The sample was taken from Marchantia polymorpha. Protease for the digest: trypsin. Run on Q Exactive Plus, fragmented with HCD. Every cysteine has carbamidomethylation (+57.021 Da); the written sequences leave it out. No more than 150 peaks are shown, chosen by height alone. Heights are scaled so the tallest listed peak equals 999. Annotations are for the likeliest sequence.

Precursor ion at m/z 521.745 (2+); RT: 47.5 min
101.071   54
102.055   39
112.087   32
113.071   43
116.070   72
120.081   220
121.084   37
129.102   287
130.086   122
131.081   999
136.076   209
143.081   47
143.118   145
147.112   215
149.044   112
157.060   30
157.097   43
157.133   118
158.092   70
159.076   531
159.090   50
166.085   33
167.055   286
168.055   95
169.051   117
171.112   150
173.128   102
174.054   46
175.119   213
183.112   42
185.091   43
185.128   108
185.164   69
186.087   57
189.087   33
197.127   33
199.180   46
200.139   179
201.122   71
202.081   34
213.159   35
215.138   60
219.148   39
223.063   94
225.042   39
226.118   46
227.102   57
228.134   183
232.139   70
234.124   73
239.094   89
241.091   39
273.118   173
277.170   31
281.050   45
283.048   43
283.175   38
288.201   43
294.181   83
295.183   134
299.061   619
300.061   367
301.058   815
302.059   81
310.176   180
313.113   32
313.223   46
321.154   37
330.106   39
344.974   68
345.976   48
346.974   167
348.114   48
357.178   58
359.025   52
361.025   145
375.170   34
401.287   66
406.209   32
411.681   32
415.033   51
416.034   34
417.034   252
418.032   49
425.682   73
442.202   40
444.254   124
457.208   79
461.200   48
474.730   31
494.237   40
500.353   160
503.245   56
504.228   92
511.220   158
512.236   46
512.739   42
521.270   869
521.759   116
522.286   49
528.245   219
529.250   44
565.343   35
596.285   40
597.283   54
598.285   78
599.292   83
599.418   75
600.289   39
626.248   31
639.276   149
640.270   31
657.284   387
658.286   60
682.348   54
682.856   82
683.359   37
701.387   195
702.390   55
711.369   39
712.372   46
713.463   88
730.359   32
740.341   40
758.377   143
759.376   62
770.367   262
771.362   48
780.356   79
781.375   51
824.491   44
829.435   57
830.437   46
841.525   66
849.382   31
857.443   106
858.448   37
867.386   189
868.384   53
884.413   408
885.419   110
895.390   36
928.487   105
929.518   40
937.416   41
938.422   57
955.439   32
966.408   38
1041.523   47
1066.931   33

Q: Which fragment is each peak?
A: 147.112 (y1); 310.176 (y2); 528.245 (y3); 657.284 (y4); 770.367 (y5); 884.413 (y6); 955.439 (y7); 159.076 (b2); 273.118 (b3); 129.102 (y1-H2O); 130.086 (y1-NH3); 511.220 (y3-NH3); 639.276 (y4-H2O); 867.386 (y6-NH3); 938.422 (y7-NH3); 131.081 (a2); 357.178 (int. NLE); 461.200 (int. LEW[Dioxidation]); 102.055 (Imm-E); 136.076 (Imm-Y); 159.090 (Imm-W); 529.250 (y3 13C); 658.286 (y4 13C); 868.384 (y6-NH3 13C); 885.419 (y6 13C)

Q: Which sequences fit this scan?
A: SANLEW[Dioxidation]YK (prob. 90%)

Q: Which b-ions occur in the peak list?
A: b2 and b3.

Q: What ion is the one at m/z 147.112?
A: Ion: y1. m/z: 147.112. Corresponds to the last residue (K), charge 1+.

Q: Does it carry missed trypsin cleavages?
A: Zero.